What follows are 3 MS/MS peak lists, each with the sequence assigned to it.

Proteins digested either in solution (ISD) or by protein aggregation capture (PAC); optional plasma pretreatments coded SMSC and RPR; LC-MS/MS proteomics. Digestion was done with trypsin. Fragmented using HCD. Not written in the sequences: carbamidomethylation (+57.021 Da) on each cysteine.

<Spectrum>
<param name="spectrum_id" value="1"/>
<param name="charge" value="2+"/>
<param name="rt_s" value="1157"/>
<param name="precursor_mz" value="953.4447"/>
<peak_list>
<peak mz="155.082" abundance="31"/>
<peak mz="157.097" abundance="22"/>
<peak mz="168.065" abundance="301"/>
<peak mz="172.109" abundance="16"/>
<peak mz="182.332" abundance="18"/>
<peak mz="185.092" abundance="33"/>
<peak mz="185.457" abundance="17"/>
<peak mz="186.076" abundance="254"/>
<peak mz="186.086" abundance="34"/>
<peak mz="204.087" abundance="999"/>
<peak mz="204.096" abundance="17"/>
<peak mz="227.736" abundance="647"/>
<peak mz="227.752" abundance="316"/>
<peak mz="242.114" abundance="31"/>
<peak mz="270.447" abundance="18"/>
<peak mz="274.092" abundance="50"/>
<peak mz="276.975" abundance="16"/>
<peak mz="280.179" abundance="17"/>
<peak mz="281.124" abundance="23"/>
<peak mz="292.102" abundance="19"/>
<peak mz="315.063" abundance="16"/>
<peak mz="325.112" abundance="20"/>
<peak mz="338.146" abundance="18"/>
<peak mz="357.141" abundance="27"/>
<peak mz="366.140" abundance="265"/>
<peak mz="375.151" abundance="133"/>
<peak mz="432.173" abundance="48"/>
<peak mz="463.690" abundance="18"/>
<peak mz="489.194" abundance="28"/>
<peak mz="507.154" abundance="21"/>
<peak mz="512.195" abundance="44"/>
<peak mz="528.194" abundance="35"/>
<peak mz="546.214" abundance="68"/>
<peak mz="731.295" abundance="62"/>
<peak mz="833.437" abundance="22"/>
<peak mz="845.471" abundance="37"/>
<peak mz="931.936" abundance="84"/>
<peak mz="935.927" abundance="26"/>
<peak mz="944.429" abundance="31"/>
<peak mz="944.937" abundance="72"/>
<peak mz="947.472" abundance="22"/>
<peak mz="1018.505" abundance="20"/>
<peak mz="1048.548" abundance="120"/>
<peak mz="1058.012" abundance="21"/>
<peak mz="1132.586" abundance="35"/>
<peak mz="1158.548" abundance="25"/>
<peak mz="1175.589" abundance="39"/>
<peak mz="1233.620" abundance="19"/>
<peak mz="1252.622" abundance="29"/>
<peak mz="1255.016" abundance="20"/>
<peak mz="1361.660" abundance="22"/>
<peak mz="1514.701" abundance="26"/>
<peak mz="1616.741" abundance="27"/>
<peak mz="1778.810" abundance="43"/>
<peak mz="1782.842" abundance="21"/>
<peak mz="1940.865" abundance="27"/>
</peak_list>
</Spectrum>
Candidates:
- KGPGPGGPGGAGGARGGAGGGPSGD via the M+1 peak [fairly high]
Matched peaks:
| m/z | ion |
|---|---|
| 375.151 | y4 |
| 432.173 | y5 |
| 489.194 | y6 |
| 546.214 | y7 |
| 731.295 | y10 |
| 947.472 | b13 |
| 1018.505 | b14 |
| 357.141 | y4-H2O |

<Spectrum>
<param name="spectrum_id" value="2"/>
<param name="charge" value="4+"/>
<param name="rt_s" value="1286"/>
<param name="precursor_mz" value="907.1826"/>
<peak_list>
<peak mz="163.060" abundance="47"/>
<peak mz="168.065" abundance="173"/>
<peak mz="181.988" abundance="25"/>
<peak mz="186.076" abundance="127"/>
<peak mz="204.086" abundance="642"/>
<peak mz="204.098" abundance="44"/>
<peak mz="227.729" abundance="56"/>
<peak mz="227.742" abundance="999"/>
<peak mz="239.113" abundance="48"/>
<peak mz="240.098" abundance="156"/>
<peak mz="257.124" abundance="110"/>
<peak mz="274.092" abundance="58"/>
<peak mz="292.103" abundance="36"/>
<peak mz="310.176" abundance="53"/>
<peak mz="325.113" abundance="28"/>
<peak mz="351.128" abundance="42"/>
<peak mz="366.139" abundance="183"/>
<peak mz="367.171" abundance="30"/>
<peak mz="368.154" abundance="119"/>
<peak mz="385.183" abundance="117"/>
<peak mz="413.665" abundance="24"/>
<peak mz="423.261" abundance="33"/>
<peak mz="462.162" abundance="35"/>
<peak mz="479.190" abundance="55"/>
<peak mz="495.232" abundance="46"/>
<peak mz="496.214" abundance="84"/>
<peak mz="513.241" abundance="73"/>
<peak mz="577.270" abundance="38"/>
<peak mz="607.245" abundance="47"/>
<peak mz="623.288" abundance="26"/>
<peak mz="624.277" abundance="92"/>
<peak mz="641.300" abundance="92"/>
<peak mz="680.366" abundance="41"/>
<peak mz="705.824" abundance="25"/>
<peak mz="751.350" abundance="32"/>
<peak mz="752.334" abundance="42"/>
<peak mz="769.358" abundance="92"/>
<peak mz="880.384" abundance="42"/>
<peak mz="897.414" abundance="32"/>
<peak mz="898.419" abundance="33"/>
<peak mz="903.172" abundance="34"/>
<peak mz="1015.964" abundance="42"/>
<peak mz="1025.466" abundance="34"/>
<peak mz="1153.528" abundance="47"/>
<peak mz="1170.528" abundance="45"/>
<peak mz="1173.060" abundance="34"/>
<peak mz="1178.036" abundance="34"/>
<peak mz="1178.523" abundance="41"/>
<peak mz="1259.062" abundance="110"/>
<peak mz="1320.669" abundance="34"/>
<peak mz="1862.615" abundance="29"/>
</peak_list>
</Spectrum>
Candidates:
- QQQQQQQQQQQQQQQQQQQQQQQEQLYK [fairly high]
Matched peaks:
| m/z | ion |
|---|---|
| 310.176 | y2 |
| 423.261 | y3 |
| 680.366 | y5 |
| 1320.669 | y10 |
| 1173.060 | y18^2+ |
| 257.124 | b2 |
| 385.183 | b3 |
| 513.241 | b4 |
| 641.300 | b5 |
| 769.358 | b6 |
| 897.414 | b7 |
| 1025.466 | b8 |
| 1153.528 | b9 |
| 239.113 | b2-H2O |
| 240.098 | b2-NH3 |
| 367.171 | b3-H2O |
| 368.154 | b3-NH3 |
| 495.232 | b4-H2O |
| 496.214 | b4-NH3 |
| 623.288 | b5-H2O |
| 624.277 | b5-NH3 |
| 751.350 | b6-H2O |
| 752.334 | b6-NH3 |
| 880.384 | b7-NH3 |
| 898.419 | b7 iso1 |

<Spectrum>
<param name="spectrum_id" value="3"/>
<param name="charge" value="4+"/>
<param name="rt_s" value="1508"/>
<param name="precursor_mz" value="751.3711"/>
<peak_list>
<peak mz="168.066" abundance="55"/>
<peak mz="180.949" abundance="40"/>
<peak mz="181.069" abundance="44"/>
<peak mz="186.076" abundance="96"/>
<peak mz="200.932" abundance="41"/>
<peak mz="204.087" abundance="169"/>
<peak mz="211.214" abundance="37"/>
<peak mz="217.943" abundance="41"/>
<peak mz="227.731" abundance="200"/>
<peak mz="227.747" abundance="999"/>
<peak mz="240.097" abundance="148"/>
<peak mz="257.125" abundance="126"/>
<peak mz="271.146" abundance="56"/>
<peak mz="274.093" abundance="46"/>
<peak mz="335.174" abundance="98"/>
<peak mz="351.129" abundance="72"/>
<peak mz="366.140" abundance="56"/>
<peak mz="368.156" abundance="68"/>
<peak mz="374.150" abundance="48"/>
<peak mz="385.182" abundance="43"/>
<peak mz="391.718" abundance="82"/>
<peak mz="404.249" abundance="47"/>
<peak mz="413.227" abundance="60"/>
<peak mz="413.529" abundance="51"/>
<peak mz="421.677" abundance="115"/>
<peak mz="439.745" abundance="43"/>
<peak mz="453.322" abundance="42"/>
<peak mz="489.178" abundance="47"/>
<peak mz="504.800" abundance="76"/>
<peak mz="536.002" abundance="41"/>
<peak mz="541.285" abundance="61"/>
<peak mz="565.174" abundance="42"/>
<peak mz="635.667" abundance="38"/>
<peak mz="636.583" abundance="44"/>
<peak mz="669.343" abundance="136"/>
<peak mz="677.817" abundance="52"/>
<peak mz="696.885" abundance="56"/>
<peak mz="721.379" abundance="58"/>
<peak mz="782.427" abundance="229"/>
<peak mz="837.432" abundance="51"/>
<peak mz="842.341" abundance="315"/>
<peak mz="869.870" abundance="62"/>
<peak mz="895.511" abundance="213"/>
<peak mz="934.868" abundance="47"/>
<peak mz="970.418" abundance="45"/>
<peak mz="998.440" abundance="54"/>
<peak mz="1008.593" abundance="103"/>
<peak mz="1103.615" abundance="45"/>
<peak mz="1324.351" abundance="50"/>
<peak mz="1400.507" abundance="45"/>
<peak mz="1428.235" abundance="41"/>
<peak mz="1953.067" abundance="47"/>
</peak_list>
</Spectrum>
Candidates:
- RQQQQLLIQQQQQQQQQPQQN(deam)HMS [fairly high]
Matched peaks:
| m/z | ion |
|---|---|
| 374.150 | y3 |
| 489.178 | y4 |
| 842.341 | y7 |
| 421.677 | y7^2+ |
| 970.418 | y8 |
| 869.870 | y14^2+ |
| 413.227 | b3 |
| 541.285 | b4 |
| 271.146 | b4^2+ |
| 669.343 | b5 |
| 335.174 | b5^2+ |
| 782.427 | b6 |
| 391.718 | b6^2+ |
| 895.511 | b7 |
| 1008.593 | b8 |
| 504.800 | b8^2+ |
| 696.885 | b11^2+ |
| 439.745 | b7-NH3^2+ |
| 385.182 | QQQ internal |